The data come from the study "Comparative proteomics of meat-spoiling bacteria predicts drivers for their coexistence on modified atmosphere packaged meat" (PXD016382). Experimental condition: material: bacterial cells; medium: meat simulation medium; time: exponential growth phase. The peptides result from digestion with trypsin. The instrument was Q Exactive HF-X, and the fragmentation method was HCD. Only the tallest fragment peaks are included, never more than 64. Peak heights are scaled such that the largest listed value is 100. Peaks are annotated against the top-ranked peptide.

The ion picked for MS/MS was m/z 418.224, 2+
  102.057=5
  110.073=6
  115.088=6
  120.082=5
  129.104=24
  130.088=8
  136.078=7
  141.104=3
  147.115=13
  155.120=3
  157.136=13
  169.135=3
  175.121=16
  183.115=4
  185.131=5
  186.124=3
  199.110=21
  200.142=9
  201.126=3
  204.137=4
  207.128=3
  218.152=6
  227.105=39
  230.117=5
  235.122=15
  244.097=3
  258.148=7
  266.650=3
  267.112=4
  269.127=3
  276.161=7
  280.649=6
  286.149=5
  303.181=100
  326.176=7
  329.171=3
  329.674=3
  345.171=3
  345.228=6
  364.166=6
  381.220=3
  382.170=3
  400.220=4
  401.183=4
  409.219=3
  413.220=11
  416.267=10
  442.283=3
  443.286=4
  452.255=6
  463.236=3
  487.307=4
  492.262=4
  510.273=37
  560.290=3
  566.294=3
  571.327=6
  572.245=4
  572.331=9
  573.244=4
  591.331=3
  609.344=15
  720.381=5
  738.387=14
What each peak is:
y1+ 147.115
y2+ 276.161
y3+ 413.220
y4+ 510.273
y5+ 609.344
y6+ 738.387
b2+ 227.105
b3+ 326.176
b5+ 560.290
b5++ 280.649
b6++ 345.171
y1-H2O+ 129.104
y1-NH3+ 130.088
y2-H2O+ 258.148
y4-H2O+ 492.262
y5-H2O+ 591.331
y6-H2O+ 720.381
a2+ 199.110
precursor-H2O++ 409.219
internal PHE 364.166
internal EVPH 463.236
imm(E) 102.057
imm(H) 110.073
Proposed peptide: PEVPHEK (confidence 0.99)
Modifications: none
Theoretical neutral mass: 834.4236 Da
Explained intensity: 45%
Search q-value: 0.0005
Measured neutral mass: 834.433 Da